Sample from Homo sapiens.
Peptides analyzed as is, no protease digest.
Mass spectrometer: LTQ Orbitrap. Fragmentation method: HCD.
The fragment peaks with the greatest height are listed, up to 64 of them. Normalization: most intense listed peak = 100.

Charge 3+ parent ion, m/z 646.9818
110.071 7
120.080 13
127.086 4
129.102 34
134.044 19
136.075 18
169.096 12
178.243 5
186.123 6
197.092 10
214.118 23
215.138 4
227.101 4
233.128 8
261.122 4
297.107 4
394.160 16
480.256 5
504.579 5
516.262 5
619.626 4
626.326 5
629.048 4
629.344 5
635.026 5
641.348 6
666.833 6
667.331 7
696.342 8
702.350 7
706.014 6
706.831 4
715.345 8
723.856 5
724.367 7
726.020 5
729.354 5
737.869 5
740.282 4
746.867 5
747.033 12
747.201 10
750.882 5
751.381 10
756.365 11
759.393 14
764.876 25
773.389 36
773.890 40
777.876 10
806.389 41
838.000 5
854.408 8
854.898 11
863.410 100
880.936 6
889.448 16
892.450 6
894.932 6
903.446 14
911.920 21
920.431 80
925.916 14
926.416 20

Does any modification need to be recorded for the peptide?
No.

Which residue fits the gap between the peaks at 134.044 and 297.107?
The interval measures 163.063 and matches tyrosine (Y), residue mass 163.063.

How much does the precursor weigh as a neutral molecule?
A neutral mass of 1937.924 Da follows from (m/z − 1.00728) × 3.

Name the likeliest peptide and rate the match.
VNNGYVRDETVRAAPYD [firm]

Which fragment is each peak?
* 134.044 = y1
* 297.107 = y2
* 394.160 = y3
* 892.450 = y8
* 696.342 = y12++
* 777.876 = y13++
* 806.389 = y14++
* 863.410 = y15++
* 920.431 = y16++
* 214.118 = b2
* 702.350 = b12++
* 737.869 = b13++
* 773.389 = b14++
* 903.446 = b16++
* 854.408 = y15-H2O++
* 854.898 = y15-NH3++
* 911.920 = y16-NH3++
* 197.092 = b2-NH3
* 729.354 = b13-NH3++
* 764.876 = b14-NH3++
* 894.932 = b16-NH3++
* 186.123 = a2
* 169.096 = int. AP
* 233.128 = int. PY-CO
* 261.122 = int. PY
* 136.075 = imm(Y)
* 773.890 = b14++ iso1

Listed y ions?
y1, y2, y3, y8, y12, y13, y14, y15 and y16.

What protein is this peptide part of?
Phosphatidylcholine-sterol acyltransferase (LCAT, P04180), residues 153 to 169.

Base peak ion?
The ion y15++ accounts for m/z 863.410: the last 15 residues (NGYVRDETVRAAPYD), charge 2+.

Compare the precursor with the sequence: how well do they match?
Against the calculated m/z of 646.9817, the error is +0.2 ppm.